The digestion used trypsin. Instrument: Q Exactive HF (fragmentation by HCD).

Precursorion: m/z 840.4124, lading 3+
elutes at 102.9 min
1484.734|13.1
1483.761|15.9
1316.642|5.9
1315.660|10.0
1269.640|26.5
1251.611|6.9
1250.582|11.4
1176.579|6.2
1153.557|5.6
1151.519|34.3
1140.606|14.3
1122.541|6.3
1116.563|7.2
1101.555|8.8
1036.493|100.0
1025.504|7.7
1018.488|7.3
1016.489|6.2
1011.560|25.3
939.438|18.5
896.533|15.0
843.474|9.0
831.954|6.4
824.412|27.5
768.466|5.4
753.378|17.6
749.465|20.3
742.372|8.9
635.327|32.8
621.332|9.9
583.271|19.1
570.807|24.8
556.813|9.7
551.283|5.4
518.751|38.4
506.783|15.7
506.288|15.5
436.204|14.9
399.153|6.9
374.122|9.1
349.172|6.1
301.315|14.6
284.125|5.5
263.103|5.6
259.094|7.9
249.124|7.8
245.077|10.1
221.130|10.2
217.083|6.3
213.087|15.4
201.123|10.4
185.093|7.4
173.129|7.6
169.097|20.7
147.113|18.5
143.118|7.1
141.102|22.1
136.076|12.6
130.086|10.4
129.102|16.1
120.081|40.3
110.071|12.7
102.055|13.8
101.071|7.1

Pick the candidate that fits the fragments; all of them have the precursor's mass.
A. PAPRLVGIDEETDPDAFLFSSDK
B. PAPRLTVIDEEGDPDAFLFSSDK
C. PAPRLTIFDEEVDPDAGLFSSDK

Answer: C
Matched ions (b and y): 5 for A, 5 for B and 21 for C.

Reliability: almost certain
Annotated peaks:
ion	m/z
y1	147.113
y3	349.172
y4	436.204
y5	583.271
y7	753.378
y8	824.412
y9	939.438
y10	1036.493
y10^2+	518.751
y11	1151.519
y12	1250.582
b2	169.097
b7	749.465
b8	896.533
b9	1011.560
b9^2+	506.288
b10	1140.606
b10^2+	570.807
b11	1269.640
b11^2+	635.327
b13^2+	742.372
y1-H2O	129.102
y1-NH3	130.086
y10-H2O	1018.488
a2	141.102
int DP-CO	185.093
int DP	213.087
int DE-CO	217.083
int DE	245.077
int EE	259.094
int FD	263.103
int PDA	284.125
int DPDA	399.153
imm E	102.055
imm F	120.081